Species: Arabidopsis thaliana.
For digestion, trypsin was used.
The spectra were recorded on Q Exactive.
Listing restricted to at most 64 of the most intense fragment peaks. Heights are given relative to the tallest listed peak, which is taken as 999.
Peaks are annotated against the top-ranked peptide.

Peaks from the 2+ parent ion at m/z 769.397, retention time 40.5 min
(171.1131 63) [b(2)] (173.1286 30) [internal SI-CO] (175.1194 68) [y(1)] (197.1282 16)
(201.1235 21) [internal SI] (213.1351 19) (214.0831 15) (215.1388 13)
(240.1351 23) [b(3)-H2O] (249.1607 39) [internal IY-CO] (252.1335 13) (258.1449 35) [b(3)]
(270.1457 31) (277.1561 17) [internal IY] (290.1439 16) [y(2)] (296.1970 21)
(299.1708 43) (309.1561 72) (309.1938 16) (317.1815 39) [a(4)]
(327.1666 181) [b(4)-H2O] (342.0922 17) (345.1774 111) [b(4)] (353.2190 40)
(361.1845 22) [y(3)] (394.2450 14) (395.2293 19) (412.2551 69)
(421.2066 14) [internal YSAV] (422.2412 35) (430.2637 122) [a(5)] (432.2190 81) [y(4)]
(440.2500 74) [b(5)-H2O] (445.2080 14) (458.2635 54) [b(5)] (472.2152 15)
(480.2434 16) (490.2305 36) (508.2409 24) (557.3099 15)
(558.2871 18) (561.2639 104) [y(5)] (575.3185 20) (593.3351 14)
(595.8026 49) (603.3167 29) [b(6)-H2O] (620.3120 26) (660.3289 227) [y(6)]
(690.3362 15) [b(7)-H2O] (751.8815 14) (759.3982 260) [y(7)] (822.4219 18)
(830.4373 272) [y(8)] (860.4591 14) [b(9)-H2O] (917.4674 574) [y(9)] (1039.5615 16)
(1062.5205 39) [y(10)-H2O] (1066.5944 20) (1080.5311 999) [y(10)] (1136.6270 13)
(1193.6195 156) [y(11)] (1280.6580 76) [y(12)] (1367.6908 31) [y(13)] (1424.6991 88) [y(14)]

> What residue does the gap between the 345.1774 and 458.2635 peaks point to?
The peaks are 113.0861 apart, matching leucine or isoleucine (L/I) with residue mass 113.0841.

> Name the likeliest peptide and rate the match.
* IGSSIYSAVVEAADR (0.99)